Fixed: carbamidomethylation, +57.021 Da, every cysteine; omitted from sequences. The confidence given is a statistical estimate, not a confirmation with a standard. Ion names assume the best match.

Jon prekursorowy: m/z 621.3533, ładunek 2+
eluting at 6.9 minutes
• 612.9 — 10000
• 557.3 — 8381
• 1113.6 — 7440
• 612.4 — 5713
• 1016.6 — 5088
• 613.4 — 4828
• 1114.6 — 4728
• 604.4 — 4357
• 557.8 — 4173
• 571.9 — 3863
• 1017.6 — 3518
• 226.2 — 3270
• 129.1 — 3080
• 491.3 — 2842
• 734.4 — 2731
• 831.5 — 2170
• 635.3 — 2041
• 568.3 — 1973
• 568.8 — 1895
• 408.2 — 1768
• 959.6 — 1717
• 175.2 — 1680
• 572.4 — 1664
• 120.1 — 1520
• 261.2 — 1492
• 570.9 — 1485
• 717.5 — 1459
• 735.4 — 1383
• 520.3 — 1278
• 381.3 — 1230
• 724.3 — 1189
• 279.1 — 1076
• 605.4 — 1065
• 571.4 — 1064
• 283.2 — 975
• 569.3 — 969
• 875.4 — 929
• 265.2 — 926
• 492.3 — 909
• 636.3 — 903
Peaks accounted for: 175.2 [y1+ +R], 491.3 [y4+ +STQ], 604.4 [y5+ +I], 717.5 [y6+ +L], 831.5 [y7+ +N], 959.6 [y8+ +Q], 1016.6 [y9+ +G], 1113.6 [y10+ +P], 557.3 [y10++], 226.2 [b2+ +KP], 283.2 [b3+ +G], 265.2 [b3-H2O+], 734.4 [b7-NH3+], 612.4 [prec-H2O++], 492.3 [y4+ M+1], 605.4 [y5+ M+1], 735.4 [b7-NH3+ M+1], 1017.6 [y9+ M+1], 1114.6 [y10+ M+1]
Best match: KPGQNLISTQR, 0.99
Mods: none; Calculated mass: 1240.6888 Da; Matched intensity: 55%; Cleavages seen: 8 of 10; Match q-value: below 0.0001; Protein match: Chorismate synthase (aroC, A9A230); Observed mass: 1240.692 Da

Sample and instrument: The origin of the sample is Nitrosopumilus maritimus SCM1. Conditions of this sample: strain: SCM1; material: whole cells; medium: trace metal clean medium with 1 mM ammonia. The protease used was trypsin. Acquired on Orbitrap Fusion. MS2 resolution: low (0.5 m/z tolerance).